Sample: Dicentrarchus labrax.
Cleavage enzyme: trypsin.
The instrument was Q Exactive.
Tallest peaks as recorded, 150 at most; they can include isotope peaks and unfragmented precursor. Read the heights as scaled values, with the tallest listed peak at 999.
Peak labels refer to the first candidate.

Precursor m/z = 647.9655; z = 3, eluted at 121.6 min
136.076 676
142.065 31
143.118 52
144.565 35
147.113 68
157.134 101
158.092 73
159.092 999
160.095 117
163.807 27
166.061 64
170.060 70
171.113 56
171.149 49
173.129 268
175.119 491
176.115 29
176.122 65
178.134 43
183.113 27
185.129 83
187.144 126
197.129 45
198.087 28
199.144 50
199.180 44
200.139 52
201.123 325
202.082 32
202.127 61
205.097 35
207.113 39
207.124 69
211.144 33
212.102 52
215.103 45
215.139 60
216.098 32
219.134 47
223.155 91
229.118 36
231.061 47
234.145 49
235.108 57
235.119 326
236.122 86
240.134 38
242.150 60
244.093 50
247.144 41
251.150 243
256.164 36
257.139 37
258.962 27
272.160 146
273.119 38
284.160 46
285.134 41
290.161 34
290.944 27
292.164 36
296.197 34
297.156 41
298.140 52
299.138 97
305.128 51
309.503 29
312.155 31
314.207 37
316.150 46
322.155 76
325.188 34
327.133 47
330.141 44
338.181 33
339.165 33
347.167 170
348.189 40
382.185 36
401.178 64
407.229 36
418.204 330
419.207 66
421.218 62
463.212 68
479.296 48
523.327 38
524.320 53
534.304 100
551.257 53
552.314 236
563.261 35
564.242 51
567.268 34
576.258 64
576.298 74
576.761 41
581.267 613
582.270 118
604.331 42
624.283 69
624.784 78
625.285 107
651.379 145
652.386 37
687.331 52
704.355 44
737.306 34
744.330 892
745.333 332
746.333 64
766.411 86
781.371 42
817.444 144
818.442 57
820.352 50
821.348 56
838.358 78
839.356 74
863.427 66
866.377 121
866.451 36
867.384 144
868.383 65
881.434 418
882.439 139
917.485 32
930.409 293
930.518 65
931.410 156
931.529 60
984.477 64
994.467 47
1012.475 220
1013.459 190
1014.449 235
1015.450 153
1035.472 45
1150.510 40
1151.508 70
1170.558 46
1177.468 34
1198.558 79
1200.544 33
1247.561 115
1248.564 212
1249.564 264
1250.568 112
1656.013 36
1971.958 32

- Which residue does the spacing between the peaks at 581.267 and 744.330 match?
  A difference of 163.063 is observed; it matches tyrosine (Y), residue mass 163.063.

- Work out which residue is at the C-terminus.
  The residue is arginine (R).

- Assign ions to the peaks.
  175.119 is y_1 +R | 347.167 is y_3 +GD | 418.204 is y_4 +A | 581.267 is y_5 +Y | 744.330 is y_6 +Y | 930.409 is y_7 +W | 251.150 is b_2 +HL | 338.181 is b_3 +S | 552.314 is b_5 +TL | 651.379 is b_6 +V | 766.411 is b_7 +D | 881.434 is b_8 +D | 1012.475 is b_9 +M | 1198.558 is b_10 +W | 158.092 is y_1-NH3 | 273.119 is y_2-NH3 | 330.141 is y_3-NH3 | 401.178 is y_4-NH3 | 563.261 is y_5-H2O | 564.242 is y_5-NH3 | 421.218 is b_4-H2O | 534.304 is b_5-H2O | 863.427 is b_8-H2O | 994.467 is b_9-H2O | 223.155 is a_2 | 524.320 is a_5 | 984.477 is a_9 | 1170.558 is a_10 | 173.129 is internal LS-CO | 183.113 is internal LS-H2O | 187.144 is internal TL-CO | 197.129 is internal TL-H2O | 201.123 is internal LS | 207.113 is internal YA-CO | 215.103 is internal VD | 215.139 is internal TL | 231.061 is internal DD | 235.108 is internal YA | 244.093 is internal AGD | 296.197 is internal TLV-H2O | 299.138 is internal YY-CO | 314.207 is internal TLV | 327.133 is internal YY | 136.076 is Imm-Y | 159.092 is Imm-W | 160.095 is Imm-W iso1 | 176.122 is y_1 iso1 | 202.127 is internal LS iso1 | 419.207 is y_4 iso1 | 582.270 is y_5 iso1 | 652.386 is b_6 iso1 | 745.333 is y_6 iso1 | 746.333 is y_6 iso2 | 882.439 is b_8 iso1 | 931.410 is y_7 iso1

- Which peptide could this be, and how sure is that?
  HLSTLVDDMWYYAGDR (secure, 99%)

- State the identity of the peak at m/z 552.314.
  What appears at m/z 552.314 is b_5, namely the first 5 residues (HLSTL), charge 1+.

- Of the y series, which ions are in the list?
  y1, y3, y4, y5, y6 and y7.

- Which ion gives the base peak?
  m/z 159.092 is Imm-W: the immonium ion of tryptophan.